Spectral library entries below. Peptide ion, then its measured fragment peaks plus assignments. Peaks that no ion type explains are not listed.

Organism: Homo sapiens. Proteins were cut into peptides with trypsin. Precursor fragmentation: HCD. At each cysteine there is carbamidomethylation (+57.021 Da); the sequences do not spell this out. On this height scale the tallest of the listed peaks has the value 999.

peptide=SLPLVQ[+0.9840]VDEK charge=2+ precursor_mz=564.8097
129.103	168	y1-18
130.087	48	y1-17
147.113	191	y1
173.128	746	a2
183.149	551	int. LP-28
185.165	50	int. LV-28
201.123	196	b2
211.144	528	int. LP
213.159	44	int. LV
229.117	66	int. VQ[+0.9840]
258.144	155	y2-18
276.155	325	y2
310.210	135	int. PLV
391.184	72	y3
439.252	81	int. PLVQ[+0.9840]
464.752	846	y8^2+
490.246	81	y4
538.322	49	int. PLVQ[+0.9840]V
619.289	340	y5
718.361	999	y6
831.445	536	y7
928.491	733	y8
P(correct): 0.99